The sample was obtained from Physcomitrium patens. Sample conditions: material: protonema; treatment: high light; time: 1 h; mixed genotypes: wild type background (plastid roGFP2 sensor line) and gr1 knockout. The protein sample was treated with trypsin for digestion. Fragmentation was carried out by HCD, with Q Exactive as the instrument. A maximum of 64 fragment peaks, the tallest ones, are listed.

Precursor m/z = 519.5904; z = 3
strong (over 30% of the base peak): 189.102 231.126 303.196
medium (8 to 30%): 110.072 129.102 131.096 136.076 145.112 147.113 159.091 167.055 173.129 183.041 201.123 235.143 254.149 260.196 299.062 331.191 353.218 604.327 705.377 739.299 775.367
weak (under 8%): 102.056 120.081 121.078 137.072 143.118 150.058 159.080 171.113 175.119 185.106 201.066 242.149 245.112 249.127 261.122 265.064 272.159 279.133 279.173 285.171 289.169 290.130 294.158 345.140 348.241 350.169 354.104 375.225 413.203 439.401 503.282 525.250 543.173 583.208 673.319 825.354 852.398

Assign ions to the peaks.
y(1) +K = 147.113, y(2) +L = 260.196, y(3) +D = 375.225, y(4) +Q = 503.282, y(5) +T = 604.327, y(6) +T = 705.377, b(3) +GVH = 294.158, b(7) = 739.299, b(8) +L = 852.398, a(2) = 129.102, immonium H = 110.072

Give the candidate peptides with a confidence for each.
GVHNDTDLTTQDLK, probability 99%